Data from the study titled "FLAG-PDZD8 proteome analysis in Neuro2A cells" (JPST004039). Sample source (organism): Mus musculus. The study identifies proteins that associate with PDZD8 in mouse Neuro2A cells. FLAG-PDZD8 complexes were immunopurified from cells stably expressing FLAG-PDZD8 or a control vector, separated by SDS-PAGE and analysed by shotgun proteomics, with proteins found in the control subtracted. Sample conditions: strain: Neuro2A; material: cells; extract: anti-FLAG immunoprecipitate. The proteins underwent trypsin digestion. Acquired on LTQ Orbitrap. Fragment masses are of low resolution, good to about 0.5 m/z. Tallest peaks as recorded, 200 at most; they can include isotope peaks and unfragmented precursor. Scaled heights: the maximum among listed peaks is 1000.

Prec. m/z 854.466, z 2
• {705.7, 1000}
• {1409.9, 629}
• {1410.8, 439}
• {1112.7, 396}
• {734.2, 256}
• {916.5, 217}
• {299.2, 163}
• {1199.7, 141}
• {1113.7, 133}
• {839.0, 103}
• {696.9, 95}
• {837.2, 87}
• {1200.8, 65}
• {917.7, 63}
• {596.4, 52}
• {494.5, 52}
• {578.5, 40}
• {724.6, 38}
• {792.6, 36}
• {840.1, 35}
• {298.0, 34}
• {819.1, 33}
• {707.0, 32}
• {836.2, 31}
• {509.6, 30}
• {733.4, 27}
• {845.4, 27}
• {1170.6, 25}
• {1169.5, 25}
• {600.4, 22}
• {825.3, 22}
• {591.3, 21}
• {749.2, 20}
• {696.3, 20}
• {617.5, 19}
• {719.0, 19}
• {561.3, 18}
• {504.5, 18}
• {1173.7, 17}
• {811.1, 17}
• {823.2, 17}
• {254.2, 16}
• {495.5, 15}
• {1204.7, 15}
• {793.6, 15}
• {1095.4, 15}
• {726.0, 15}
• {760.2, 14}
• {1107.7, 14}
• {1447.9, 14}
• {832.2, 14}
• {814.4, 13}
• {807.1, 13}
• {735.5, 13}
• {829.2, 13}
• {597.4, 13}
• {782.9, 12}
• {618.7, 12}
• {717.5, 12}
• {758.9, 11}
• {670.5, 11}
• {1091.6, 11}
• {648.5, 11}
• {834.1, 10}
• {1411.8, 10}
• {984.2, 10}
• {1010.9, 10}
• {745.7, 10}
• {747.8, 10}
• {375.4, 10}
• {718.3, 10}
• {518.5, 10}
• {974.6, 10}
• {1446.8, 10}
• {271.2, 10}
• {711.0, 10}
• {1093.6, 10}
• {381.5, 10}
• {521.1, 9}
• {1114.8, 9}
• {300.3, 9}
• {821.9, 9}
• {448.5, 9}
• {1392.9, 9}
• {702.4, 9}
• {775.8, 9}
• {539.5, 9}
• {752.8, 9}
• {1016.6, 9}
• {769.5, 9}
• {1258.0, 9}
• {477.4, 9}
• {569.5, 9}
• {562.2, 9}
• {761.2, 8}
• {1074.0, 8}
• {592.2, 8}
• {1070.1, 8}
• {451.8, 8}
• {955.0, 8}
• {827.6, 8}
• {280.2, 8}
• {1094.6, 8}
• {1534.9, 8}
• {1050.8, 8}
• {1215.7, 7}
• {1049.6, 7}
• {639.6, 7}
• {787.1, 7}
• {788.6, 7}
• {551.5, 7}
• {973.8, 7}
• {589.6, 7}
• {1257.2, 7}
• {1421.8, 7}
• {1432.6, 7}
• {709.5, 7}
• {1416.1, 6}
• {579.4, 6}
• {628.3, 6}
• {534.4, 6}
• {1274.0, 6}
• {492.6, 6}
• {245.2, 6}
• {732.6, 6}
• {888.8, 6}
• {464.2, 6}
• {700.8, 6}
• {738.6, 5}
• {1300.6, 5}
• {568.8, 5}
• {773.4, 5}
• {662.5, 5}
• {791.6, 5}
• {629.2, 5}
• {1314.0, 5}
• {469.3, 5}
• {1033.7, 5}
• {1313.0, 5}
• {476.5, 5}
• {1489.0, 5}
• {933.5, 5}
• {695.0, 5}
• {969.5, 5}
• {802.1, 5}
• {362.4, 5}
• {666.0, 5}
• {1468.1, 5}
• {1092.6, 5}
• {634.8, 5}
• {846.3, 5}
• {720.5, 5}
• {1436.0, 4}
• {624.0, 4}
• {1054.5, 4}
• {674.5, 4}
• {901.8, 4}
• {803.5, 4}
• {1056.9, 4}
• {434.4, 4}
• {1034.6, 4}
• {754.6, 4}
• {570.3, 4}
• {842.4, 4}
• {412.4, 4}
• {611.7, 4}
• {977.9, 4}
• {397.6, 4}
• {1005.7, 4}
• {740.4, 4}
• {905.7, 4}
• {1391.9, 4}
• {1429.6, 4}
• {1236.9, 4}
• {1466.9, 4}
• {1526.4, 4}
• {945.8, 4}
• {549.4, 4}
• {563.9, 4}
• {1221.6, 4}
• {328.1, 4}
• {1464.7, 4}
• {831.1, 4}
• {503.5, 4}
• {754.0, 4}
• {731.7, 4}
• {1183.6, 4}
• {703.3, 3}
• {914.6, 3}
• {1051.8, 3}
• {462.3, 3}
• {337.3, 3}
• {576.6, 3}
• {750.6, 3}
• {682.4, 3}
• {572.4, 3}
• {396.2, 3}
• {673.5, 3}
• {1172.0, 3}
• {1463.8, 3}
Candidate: [Carbamidomethyl]-LQPLSPVPSDIEISR
Probability correct: 60%
Precursor neutral mass: 1706.917 Da
Peak labels: y8 (916.5), y10 +PV (1112.7), y11 +S (1199.7), y13 +PL (1409.9), y13^2 (705.7), b2 +[Carbamidomethyl]-LQ (299.2), b5 +PLS (596.4), b7 +PV (792.6), b5-H2O (578.5), precursor-H2O^2 (845.4), b5-H2O M+1 (579.4), b5 M+1 (597.4), b7 M+1 (793.6), y8 M+1 (917.7), y10 M+1 (1113.7), y11 M+1 (1200.8), y13 M+1 (1410.8)